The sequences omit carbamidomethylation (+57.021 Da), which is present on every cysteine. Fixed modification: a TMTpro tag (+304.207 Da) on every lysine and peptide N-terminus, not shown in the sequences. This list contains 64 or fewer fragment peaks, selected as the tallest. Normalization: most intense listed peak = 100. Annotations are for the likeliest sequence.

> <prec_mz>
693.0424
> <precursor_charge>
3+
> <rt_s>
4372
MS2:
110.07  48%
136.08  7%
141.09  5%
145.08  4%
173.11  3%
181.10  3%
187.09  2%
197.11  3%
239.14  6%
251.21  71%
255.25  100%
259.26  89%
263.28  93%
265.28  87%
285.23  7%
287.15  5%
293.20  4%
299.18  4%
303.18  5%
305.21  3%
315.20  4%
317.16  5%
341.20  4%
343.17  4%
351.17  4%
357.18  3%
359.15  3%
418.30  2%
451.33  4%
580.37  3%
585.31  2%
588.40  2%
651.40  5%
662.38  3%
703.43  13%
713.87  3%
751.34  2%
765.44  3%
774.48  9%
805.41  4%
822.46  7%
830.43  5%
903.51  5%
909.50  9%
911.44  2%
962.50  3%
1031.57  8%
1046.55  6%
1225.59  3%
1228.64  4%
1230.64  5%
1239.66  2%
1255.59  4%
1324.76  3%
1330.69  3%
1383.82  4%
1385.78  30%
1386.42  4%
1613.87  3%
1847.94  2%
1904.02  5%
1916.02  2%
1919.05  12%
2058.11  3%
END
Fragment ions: 110.07 (imm. H), 305.21 (tag ion), 418.30 (b_1), 451.33 (y_1), 580.37 (y_2), 588.40 (b_3), 651.40 (y_3), 703.43 (b_4), 713.87 (b_12²⁺), 765.44 (y_4), 774.48 (b_5), 822.46 (y_5), 830.43 (y_14²⁺), 903.51 (b_6), 909.50 (y_6), 1031.57 (b_8), 1046.55 (y_7)
Likeliest peptide: IGLDAEGAHSGNAEK, probability 0.99
Modifications: only the fixed ones
Molecular formula: C76[13C]14H147N21[15N]4O30
Matched intensity: 18%
Cleavages seen: 12 of 14
Residues the ladder does not order: G2-L3, G7-A8

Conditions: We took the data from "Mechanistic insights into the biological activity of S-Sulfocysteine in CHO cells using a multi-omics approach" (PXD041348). The material is from Cricetulus griseus. Sample conditions: run type: fraction series; strain: CHO-K1 GS; material: cells; extract: tryptic peptides, high pH reversed-phase fraction; fraction: fraction 2. Digestion enzyme: trypsin. The spectra were recorded on timsTOF Pro.